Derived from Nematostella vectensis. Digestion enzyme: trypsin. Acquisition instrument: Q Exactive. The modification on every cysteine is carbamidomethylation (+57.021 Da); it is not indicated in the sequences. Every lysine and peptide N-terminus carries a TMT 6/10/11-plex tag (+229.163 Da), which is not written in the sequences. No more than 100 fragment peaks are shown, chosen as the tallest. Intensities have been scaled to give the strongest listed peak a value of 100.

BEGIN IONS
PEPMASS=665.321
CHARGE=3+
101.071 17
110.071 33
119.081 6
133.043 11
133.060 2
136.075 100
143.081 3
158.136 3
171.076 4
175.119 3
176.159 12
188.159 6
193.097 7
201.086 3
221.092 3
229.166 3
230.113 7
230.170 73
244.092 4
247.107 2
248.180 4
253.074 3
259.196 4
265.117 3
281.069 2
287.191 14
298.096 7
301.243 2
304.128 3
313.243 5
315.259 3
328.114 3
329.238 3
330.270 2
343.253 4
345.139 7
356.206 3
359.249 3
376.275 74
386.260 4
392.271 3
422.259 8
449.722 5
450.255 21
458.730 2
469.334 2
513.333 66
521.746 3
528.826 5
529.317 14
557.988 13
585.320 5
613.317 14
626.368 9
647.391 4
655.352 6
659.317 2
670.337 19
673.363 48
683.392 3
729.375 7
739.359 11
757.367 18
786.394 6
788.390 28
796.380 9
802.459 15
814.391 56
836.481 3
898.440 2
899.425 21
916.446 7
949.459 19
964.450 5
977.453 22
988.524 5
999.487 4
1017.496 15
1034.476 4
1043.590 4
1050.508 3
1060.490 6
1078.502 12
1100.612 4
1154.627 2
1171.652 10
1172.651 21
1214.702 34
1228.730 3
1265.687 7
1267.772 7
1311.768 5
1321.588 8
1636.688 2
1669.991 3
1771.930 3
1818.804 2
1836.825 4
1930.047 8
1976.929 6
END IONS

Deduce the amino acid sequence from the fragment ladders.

From precursor m/z 665.321 and charge 3+, the neutral mass comes to 1992.941 Da.

The y ions, taken from the C-terminus, build up from water plus a proton (19.018):
y1 376.275: +357.257 = K(+229.16)
y2 513.333: +137.058 = H
y3 673.363: +160.030 = C(+57.02)
y4 788.390: +115.027 = D
y5 916.446: +128.056 = Q
y6 1017.496: +101.050 = T
Whole peptide (MH+) minus the last y ion: 976.45 = an open gap

b series | from N-terminus | start H+ (1.007):
b1 287.191: +286.184 = G with the terminal +229.16
b2 450.255: +163.064 = Y
b3 613.317: +163.062 = Y
b4 670.337: +57.020 = G
b5 757.367: +87.030 = S
b6 814.391: +57.024 = G
b7 977.453: +163.062 = Y
b8 1078.502: +101.049 = T
b10 1321.588: +243.086 = maybe D + Q, or E + N, or G + W; order not shown
From the last b ion up to MH+ less water: 654.35 = an open gap

Answer: the peptide is GYYGSGYTQDCHK, with calculated mass 1992.941 Da.

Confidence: 99%
Assignments: immonium Y at 136.075, y1 at 376.275, intact tag at 230.170, y2 at 513.333, b6 at 814.391, y3 at 673.363, immonium H at 110.071, y4 at 788.390, b7 at 977.453, b2 at 450.255, y5-NH3 at 899.425, a7 at 949.459, b4 at 670.337, b5 at 757.367, immonium Q at 101.071, y6 at 1017.496, b3 at 613.317, b1 at 287.191, b8 at 1078.502, b5-H2O at 739.359, immonium C(cam) at 133.043, b6-H2O at 796.380, b10 at 1321.588, a2 at 422.259, a5 at 729.375, int TQD at 345.139, y5 at 916.446, int CH at 298.096, int TQ at 230.113, int YG-CO at 193.097, b8-H2O at 1060.490, a6 at 786.394, y3-H2O at 655.352, y5-H2O++ at 449.722, a3 at 585.320, int QD at 244.092, y6-H2O at 999.487, a1 at 259.196, int YT at 265.117, a8 at 1050.508, y1-NH3 at 359.249, int YG at 221.092, y5++ at 458.730, parent-H2O+++ at 659.317, int YT-H2O at 247.107, y5-H2O at 898.440